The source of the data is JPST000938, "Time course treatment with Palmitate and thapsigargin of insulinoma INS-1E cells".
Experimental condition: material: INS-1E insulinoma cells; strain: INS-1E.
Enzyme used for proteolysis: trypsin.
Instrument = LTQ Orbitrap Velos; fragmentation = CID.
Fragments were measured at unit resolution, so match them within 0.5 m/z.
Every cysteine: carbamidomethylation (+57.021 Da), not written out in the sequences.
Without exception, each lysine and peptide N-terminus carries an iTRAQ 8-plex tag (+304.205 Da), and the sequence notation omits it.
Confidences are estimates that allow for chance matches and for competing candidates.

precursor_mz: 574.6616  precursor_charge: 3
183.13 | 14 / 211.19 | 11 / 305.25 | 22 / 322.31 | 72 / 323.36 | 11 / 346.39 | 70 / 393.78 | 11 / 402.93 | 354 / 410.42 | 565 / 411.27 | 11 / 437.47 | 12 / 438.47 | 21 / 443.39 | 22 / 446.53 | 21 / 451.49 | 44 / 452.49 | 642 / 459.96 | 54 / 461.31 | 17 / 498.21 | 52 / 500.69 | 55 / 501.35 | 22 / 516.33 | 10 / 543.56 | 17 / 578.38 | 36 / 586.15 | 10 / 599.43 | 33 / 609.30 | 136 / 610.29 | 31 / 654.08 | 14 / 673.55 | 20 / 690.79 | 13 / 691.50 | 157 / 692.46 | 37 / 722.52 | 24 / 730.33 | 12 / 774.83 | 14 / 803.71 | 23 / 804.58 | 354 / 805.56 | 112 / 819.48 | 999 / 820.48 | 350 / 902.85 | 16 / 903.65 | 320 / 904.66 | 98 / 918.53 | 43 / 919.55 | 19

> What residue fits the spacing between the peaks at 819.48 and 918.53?
The residue matching the gap of 99.05 is valine (V), residue mass 99.07.

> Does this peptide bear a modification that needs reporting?
Modifications to report: none.

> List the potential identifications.
1) SSVLLVPLGDDFR [99%]

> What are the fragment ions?
322.31,y2
609.30,y5
722.52,y6
819.48,y7
410.42,y7^2
918.53,y8
459.96,y8^2
578.38,b3
691.50,b4
804.58,b5
402.93,b5^2
903.65,b6
452.49,b6^2
673.55,b4-18
443.39,b6-18^2
610.29,y5+i
692.46,b4+i
805.56,b5+i
820.48,y7+i
904.66,b6+i
919.55,y8+i

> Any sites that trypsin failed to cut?
None were missed.

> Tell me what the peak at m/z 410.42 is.
That peak, m/z 410.42, is y7^2: the last 7 residues (PLGDDFR), charge 2+.